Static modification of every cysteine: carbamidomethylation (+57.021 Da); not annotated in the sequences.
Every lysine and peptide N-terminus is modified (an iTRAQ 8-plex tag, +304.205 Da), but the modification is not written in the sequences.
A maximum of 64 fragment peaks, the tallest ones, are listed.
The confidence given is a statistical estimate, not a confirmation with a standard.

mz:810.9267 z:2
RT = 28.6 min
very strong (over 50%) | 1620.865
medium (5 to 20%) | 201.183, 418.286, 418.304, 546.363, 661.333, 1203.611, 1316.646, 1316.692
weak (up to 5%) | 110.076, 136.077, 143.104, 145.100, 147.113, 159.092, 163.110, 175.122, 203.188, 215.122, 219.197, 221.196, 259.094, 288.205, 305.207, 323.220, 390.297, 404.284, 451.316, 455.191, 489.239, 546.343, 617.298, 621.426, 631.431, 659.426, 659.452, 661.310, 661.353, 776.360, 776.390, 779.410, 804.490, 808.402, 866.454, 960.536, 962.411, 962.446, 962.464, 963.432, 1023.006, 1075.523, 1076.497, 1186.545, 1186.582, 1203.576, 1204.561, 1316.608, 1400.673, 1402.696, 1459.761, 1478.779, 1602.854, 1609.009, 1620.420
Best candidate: LQIWDTAGQER [weak, 50%]; else LQLWDTAGQER [weak, 50%]
Mass alone cannot separate the I and L versions.
Neutral mass: 1619.839 Da
Identified fragments for the leading candidate:
immonium W 159.092
y1 175.122
a1 390.297
b1 418.304
y4 489.239
b2 546.363
b3 659.452
y6 661.333
y7 776.360
b5 960.536
y8 962.446
y9 1075.523
y10-NH3 1186.545
y10 1203.576

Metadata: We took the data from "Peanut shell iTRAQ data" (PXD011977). Source organism: Arachis hypogaea. Recorded for this sample: run type: fraction series; material: shell; extract: high-pH reversed-phase peptide fraction; itraq channels: mixed treatment conditions. Enzyme: trypsin. Spectra from TripleTOF 5600.